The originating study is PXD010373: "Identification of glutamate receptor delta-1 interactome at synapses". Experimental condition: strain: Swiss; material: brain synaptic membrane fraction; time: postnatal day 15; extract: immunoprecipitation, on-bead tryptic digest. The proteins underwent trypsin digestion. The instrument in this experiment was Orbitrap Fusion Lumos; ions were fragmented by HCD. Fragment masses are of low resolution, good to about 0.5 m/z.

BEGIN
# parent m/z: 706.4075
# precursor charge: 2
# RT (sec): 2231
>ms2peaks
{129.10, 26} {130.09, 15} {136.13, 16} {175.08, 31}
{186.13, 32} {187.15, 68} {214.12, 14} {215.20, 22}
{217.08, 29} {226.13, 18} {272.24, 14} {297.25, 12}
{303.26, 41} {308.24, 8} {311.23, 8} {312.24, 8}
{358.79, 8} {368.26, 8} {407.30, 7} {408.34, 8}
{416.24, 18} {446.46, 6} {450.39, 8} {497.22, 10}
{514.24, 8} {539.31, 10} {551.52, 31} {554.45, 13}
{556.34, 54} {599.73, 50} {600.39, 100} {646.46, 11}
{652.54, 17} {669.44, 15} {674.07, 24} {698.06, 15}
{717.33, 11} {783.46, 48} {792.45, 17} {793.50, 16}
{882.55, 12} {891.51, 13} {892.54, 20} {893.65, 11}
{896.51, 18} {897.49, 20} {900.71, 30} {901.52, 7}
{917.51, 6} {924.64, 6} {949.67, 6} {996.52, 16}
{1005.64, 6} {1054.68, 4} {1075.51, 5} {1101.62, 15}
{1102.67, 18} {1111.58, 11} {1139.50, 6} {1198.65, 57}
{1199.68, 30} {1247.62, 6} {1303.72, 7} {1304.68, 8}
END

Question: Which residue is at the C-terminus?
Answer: R = arginine.

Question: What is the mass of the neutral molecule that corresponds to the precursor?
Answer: A neutral mass of 1410.800 Da follows from (m/z − 1.00728) × 2.

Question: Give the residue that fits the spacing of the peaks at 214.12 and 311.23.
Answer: Observed difference: 97.11. Matching residue: proline (P). Residue mass: 97.05.

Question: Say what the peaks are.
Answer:
175.08  y1
303.26  y2
792.45  y6
891.51  y7
446.46  y7^2+
1101.62  y9
551.52  y9^2+
1198.65  y10
599.73  y10^2+
214.12  b2
311.23  b3
408.34  b4
186.13  a2
1199.68  y10 13C

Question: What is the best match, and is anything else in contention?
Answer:
1) NVPPIVFVQDKR (very strong, 99%)

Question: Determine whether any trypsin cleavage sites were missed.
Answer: n = 1; after K11.

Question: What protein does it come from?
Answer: Putative ribosome-binding factor A, mitochondrial (Rbfa, Q6P3B9), residues 177 to 188.

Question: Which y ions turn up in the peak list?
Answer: y1, y2, y6, y7, y9 and y10.